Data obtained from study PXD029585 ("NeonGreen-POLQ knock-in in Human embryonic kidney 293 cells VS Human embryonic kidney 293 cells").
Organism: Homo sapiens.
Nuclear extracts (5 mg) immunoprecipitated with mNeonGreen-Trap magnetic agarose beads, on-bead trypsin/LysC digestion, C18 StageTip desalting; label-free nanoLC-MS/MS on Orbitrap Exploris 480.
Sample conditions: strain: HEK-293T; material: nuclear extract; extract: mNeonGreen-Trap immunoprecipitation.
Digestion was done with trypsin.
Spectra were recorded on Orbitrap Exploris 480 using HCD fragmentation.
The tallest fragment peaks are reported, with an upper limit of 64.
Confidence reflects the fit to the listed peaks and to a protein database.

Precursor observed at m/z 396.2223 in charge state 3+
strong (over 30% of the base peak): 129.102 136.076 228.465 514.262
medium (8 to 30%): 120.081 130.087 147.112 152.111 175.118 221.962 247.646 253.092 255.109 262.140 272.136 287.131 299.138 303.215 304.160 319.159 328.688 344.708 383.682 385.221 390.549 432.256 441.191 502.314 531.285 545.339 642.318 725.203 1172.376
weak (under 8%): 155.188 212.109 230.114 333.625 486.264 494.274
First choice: DRLEQLERK
Confidence: 99%
Not ruled out: -
Chemical formula: C49H87N17O17
Error: -1.3 ppm
Matched intensity: 40%
Annotation: y1 147.112; y2 303.215; y2²⁺ 152.111; y3 432.256; y4 545.339; b2 272.136; b3 385.221; b4 514.262; b5 642.318; y1-H2O 129.102; y1-NH3 130.087; y5-NH3²⁺ 328.688; b2-NH3 255.109; a4 486.264; prec-NH3³⁺ 390.549